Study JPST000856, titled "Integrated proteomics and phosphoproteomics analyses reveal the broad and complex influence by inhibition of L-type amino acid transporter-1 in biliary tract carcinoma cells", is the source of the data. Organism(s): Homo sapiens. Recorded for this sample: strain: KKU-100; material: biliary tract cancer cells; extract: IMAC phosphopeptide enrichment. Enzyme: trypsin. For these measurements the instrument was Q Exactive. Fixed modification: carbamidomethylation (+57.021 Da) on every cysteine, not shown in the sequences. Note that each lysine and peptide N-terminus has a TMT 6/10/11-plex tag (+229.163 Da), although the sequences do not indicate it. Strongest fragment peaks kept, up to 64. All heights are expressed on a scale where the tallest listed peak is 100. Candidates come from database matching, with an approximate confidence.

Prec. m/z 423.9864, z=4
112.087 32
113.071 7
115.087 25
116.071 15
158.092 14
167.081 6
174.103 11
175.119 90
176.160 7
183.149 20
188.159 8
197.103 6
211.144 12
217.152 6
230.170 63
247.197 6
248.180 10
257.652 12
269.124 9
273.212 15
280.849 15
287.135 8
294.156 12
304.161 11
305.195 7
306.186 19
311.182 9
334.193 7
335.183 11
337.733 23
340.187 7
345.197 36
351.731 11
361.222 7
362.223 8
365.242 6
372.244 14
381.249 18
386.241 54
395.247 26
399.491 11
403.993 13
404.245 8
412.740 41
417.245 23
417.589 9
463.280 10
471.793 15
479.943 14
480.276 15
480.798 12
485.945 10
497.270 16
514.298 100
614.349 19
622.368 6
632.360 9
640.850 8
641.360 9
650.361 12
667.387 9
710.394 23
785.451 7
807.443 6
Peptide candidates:
- DKS(ph)PGRPLER [0.99]
Mods: phosphorylation on S3
Chemical formula: C64[13C]8H124N19[15N]2O23P
Calculated monoisotopic mass: 1691.9126 Da
Precursor error: +2.3 ppm
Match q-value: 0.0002
Precursor neutral mass: 1691.916 Da
Peak assignments: 112.087 -> immonium R-NH3 | 158.092 -> y1-NH3 | 175.119 -> y1 | 183.149 -> int(PL-CO) | 211.144 -> int(PL) | 230.170 -> intact tag | 257.652 -> y4 2+ | 287.135 -> y2-NH3 | 304.161 -> y2 | 311.182 -> int(PGR) | 340.187 -> int(PLE) | 345.197 -> b1 | 351.731 -> b2 2+ | 386.241 -> b3-H3PO4 2+ | 399.491 -> precursor-H3PO4 4+ | 412.740 -> y7 2+ | 417.245 -> y3 | 463.280 -> b5-H3PO4 2+ | 497.270 -> y4-NH3 | 514.298 -> y4 | 650.361 -> int(PGRPLE) | 710.394 -> y6-NH3 | 807.443 -> y7-NH3